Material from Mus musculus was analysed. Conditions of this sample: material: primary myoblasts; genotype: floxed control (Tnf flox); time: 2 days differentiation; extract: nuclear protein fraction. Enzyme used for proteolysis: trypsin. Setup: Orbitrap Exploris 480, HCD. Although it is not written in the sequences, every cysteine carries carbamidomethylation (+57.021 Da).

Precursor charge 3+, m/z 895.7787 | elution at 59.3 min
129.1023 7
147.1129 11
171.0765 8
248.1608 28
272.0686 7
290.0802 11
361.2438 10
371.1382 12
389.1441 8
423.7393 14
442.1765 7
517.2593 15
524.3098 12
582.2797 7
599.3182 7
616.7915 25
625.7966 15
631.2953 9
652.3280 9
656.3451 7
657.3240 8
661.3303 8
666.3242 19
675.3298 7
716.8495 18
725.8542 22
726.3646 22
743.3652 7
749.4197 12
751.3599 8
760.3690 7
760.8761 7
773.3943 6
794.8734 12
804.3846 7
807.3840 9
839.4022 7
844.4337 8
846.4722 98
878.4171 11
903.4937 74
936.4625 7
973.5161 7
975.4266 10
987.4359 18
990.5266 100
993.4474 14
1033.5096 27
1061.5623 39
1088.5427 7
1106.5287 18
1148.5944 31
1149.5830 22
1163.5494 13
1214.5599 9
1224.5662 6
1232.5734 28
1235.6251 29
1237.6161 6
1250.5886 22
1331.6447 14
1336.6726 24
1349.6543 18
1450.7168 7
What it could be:
1) ECVAPHIADIGSVTSSASGPPQYITK | 0.99
Calculated mass: 2684.3116 Da | Error: +1.0 ppm | Matched intensity: 76% | Protein: RRP12-like protein (Rrp12, Q6P5B0) | Observed mass: 2684.314 Da
Fragment matches: y1 147.11, y2 248.16, y3 361.24, y4 524.31, y6 749.42, y7 846.47, y7^2+ 423.74, y8 903.49, y9 990.53, y10 1061.56, y11 1148.59, y12 1235.63, y13 1336.67, b2 290.08, b7 807.38, b8 878.42, b9 993.45, b10 1106.53, b11 1163.55, b11^2+ 582.28, b12 1250.59, b12^2+ 625.80, b13 1349.65, b13^2+ 675.33, b14^2+ 725.85, y1-H2O 129.10, b2-H2O 272.07, b3-H2O 371.14, b4-H2O 442.18, b9-H2O 975.43, b12-H2O 1232.57, b12-H2O^2+ 616.79, b13-H2O 1331.64, b13-H2O^2+ 666.32, b14-H2O^2+ 716.85, b15-H2O^2+ 760.37, b17-H2O^2+ 839.40, int(PPQYI) 599.32, b15-H2O^2+ isotope 760.88